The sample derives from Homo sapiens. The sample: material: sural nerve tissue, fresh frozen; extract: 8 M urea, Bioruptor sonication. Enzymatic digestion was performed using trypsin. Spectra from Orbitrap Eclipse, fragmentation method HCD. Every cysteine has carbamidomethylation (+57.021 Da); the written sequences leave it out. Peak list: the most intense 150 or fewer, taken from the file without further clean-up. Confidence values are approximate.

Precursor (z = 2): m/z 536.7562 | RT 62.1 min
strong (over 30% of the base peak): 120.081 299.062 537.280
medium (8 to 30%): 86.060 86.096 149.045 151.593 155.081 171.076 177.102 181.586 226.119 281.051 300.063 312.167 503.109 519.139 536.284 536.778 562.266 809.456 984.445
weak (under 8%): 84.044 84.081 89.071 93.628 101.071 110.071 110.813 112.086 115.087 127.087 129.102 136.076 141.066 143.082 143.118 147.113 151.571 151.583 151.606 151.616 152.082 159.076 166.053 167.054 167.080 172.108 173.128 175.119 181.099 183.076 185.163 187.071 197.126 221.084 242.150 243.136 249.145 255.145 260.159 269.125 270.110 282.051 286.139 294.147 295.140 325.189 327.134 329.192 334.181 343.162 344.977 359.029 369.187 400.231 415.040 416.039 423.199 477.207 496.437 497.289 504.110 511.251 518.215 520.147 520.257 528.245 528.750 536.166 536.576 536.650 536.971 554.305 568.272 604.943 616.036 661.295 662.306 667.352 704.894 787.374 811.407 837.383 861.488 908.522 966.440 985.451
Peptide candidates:
1. GEVGPAGPNGFA, 0.60
2. another sequence or form, 0.40
Annotation:
* 294.147 = y3
* 562.266 = y6
* 787.374 = y9
* 187.071 = b2
* 286.139 = b3
* 343.162 = b4
* 511.251 = b6
* 568.272 = b7
* 966.440 = b11-NH3
* 159.076 = a2
* 528.245 = precursor-NH3^2
* 84.044 = imm(E-H2O)
* 120.081 = imm(F)
* 528.750 = precursor-NH3^2 isotope